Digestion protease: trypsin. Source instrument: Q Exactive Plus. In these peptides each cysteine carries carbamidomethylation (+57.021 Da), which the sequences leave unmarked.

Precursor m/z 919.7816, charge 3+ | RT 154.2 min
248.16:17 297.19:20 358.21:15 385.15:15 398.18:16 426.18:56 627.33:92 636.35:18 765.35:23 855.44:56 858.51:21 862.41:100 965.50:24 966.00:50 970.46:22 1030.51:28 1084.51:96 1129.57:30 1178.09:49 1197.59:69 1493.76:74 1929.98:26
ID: DTWPPACPPLEPAKLNDIDGFFTR, probability 90%
Explained intensity: 74% | Order taken from the database: D1-W3, P5-C7, P8-E11, P12-K14, I18-D19, G20-R24
Matched peaks: y5 at 627.33, y7 at 855.44, y8 at 970.46, y9 at 1084.51, y10 at 1197.59, y13 at 1493.76, y17 at 1929.98, y17++ at 965.50, y20++ at 1129.57, y21++ at 1178.09, b3-H2O at 385.15, int PAK at 297.19, int PPAC at 426.18, y17++ isotope at 966.00